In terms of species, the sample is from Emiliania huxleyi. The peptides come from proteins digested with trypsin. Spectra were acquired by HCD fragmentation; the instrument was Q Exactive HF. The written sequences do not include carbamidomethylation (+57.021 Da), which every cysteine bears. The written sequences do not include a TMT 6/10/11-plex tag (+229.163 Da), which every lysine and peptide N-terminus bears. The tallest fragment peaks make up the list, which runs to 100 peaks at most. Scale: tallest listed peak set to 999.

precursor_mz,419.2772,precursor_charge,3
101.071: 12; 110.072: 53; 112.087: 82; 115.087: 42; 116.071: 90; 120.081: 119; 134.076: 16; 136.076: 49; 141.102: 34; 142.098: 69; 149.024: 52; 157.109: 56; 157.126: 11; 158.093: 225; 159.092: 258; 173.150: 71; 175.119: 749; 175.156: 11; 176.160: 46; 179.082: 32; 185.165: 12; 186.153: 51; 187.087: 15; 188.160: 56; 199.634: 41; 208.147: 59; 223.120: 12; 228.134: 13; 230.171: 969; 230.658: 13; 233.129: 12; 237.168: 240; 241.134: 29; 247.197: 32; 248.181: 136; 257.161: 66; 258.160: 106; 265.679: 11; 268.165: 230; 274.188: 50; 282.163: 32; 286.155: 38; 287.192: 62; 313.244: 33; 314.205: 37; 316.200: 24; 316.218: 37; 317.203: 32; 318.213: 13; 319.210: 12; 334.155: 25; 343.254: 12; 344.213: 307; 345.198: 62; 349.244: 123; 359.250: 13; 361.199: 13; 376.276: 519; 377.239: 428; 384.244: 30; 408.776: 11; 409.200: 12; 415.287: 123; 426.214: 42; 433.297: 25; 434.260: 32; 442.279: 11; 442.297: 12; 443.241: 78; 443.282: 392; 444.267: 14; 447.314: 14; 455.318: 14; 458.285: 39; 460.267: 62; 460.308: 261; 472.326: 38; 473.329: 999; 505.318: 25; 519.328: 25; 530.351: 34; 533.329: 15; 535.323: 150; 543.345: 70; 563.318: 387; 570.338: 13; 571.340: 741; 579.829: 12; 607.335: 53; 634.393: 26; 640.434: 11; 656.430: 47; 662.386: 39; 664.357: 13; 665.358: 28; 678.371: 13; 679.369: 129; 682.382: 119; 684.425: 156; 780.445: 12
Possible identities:
1. NVQLVPK (98%)
Modified residues: only the fixed ones | Formula: C52[13C]8H104N12[15N]2O14 | Monoisotopic mass: 1254.8066 Da | Mass error: +2.6 ppm | Matched intensity: 45% | Cleavages seen: 6 of 6 | Protein match: Large ribosomal subunit protein uL5c (rpl5, Q4G355) | Location: 25-31 | Organism: Emiliania huxleyi | Precursor neutral mass: 1254.810 Da
Peak assignments: 473.329 y2, 230.171 tag ion, 571.340 b3, 376.276 y1, 443.282 b2, 344.213 b1, 237.168 y2++, 684.425 b4, 415.287 a2, 543.345 a3, 656.430 a4, 316.218 a1, 455.318 y2-H2O, 359.250 y1-NH3, 101.071 immonium Q